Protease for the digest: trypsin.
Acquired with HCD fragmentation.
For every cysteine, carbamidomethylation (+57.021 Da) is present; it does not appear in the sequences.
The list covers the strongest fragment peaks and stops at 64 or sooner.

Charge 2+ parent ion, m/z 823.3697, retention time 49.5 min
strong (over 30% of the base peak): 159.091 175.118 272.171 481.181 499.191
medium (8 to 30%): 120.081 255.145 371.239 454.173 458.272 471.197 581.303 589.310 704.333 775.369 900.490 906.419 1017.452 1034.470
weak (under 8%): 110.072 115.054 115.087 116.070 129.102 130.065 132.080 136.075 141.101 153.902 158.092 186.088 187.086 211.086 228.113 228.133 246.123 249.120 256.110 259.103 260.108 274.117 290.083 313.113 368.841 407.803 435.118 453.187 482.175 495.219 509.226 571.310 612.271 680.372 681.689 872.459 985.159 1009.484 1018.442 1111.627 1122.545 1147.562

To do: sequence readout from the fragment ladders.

The 2+ precursor ion, m/z 823.3697, has neutral mass 1644.725 Da.

Stepping through the y ions from the C-terminus, beginning from water plus a proton (19.018):
y1 175.118: +156.100 = R
y2 272.171: +97.053 = P
y3 371.239: +99.068 = V
y4 458.272: +87.033 = S
y5 589.310: +131.038 = M
y6 704.333: +115.023 = D
y7 775.369: +71.036 = A
y8 906.419: +131.050 = M
y9 1034.470: +128.051 = Q
y10 1147.562: +113.092 = L/I
From the last y ion up to MH+: 498.17 = an unassigned stretch

Beginning at a proton (1.007), read the b ions from the N-terminus:
b 313.113: +312.106 = an unassigned stretch
b 499.191: +186.078 = W
b 612.271: +113.080 = L/I

Together the steps give [gap 312.106]WLQMADMSVPR, with each open stretch written as its mass. L = Leu or Ile.

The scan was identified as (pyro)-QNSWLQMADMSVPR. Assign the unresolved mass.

312.106 = (pyro)-QNS (calculated 312.107)
Peptide mass: 1644.739 Da (calculated).

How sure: 99%
Identified fragments:
  158.092 y(1)-NH3
  159.091 imm(W)
  175.118 y(1)
  246.123 internal SW-CO
  255.145 y(2)-NH3
  260.108 internal QM
  272.171 y(2)
  274.117 internal SW
  313.113 b(3)
  371.239 y(3)
  458.272 y(4)
  471.197 a(4)
  481.181 b(4)-H2O
  499.191 b(4)
  509.226 y(9)-NH3++
  589.310 y(5)
  612.271 b(5)
  704.333 y(6)
  775.369 y(7)
  906.419 y(8)
  1017.452 y(9)-NH3
  1034.470 y(9)
  1147.562 y(10)